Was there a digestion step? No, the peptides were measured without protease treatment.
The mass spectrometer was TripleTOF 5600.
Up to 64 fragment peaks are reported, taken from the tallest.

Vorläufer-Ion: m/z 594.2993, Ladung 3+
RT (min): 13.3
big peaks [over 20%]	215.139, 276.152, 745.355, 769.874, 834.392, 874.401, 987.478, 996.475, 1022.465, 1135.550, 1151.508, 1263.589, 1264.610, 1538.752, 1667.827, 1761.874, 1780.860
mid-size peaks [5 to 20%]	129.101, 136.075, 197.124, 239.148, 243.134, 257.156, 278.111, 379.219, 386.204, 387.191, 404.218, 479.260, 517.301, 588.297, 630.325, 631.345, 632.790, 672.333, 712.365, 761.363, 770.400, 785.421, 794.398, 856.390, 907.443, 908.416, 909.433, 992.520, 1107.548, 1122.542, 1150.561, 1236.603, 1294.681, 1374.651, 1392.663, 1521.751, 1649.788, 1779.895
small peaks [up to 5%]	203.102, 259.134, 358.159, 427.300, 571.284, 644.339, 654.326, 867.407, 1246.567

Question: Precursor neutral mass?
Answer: 1779.876 Da, found by subtracting 1.00728 from the m/z and multiplying the difference by 3.

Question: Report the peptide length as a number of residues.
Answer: Its length is 15 residues.

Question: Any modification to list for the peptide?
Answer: Modifications to report: none.

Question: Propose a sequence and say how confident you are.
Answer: LEDGRTLSDYNIQKE, probability 0.99

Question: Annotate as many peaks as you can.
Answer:
* 136.075 = imm Y
* 215.139 = a2
* 243.134 = b2
* 259.134 = y2-NH3
* 276.152 = y2
* 278.111 = internal YN
* 358.159 = b3
* 386.204 = y3-H2O
* 387.191 = y3-NH3
* 404.218 = y3
* 517.301 = y4
* 571.284 = b5
* 588.297 = p-H2O+++
* 631.345 = y5
* 632.790 = b11++
* 644.339 = a6
* 654.326 = b6-H2O
* 672.333 = b6
* 712.365 = y12++
* 761.363 = y13-NH3++
* 769.874 = y13++
* 785.421 = b7
* 794.398 = y6
* 834.392 = y14++
* 909.433 = y7
* 987.478 = b9
* 996.475 = y8
* 1122.542 = a10
* 1150.561 = b10
* 1236.603 = a11
* 1246.567 = b11-H2O
* 1264.610 = b11
* 1521.751 = y13-NH3
* 1538.752 = y13
* 1649.788 = y14-H2O
* 1667.827 = y14
* 1780.860 = p

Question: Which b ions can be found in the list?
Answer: b2, b3, b5, b6, b7, b9, b10 and b11.

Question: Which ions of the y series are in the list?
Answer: y2, y3, y4, y5, y6, y7, y8, y12, y13 and y14.